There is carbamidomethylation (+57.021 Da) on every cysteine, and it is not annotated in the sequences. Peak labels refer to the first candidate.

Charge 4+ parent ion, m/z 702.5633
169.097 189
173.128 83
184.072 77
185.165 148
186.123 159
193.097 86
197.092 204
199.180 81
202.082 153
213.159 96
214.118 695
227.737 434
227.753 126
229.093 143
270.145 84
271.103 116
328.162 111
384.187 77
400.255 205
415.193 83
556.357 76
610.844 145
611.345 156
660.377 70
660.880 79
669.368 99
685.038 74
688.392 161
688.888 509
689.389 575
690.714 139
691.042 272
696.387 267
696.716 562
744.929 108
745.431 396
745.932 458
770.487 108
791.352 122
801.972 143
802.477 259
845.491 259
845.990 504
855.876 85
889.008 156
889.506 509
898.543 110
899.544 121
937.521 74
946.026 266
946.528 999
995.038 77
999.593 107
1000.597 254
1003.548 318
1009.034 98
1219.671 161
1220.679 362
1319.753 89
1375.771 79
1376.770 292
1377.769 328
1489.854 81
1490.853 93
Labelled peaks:
185.165 a2
791.352 y13++
213.159 b2
855.876 y14++
First choice: LVMNYSSSSQEMGDHQYTIICSEK
Certainty: 60%
Measured neutral mass: 2806.224 Da
Probable co-eluting peptide: VNNSSLIGVGYTQTLRPGVK, 3+, precursor 701.72. Ions: b2 214.118, b3 328.162, y4 400.255, b4 415.193, y5 556.357, y7 770.487, y8 898.543, y9 999.593, y11 1219.671, y13 1375.771

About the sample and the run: The proteins had been digested by trypsin. Fragmentation: HCD.